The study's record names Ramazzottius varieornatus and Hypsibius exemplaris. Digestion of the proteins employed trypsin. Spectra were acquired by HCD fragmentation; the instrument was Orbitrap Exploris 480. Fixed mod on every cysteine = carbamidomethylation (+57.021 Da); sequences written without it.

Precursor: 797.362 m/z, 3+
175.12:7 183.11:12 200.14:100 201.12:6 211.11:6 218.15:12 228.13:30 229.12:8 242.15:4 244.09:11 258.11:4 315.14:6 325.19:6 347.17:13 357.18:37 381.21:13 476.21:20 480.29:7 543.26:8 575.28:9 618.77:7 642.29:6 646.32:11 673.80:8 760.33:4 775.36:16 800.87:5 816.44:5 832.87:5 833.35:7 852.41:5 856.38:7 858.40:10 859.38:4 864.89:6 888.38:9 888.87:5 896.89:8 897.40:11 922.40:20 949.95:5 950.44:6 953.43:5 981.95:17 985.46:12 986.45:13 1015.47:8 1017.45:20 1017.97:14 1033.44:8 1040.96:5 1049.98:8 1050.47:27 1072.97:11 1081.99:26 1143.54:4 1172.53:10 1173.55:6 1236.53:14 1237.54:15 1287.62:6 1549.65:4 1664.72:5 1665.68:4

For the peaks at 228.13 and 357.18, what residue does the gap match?
The residue mass of glutamate (E) is 129.04, which matches the gap of 129.05.

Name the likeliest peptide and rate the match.
NIEAGIQDM[Oxidation]DSGKYEQDVYAK
Confidence in the match: very likely
Other candidates: none in contention

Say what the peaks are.
y_2 at 218.15, y_3 at 381.21, y_4 at 480.29, y_7 at 852.41, y_8 at 1015.47, y_11 at 1287.62, y_14 at 1664.72, y_14^2 at 832.87, y_15^2 at 896.89, y_16^2 at 953.43, y_17^2 at 981.95, y_18^2 at 1017.45, y_19^2 at 1081.99, b_2 at 228.13, b_3 at 357.18, y_2-NH3 at 201.12, y_15-CH4SO^2 at 864.89, y_15-NH3^2 at 888.38, y_18-CH4SO^2 at 985.46, y_19-CH4SO^2 at 1049.98, y_19-H2O^2 at 1072.97, b_2-NH3 at 211.11, a_2 at 200.14, int IQ at 242.15, int QD at 244.09, int EQ at 258.11, y_15^2 iso1 at 897.40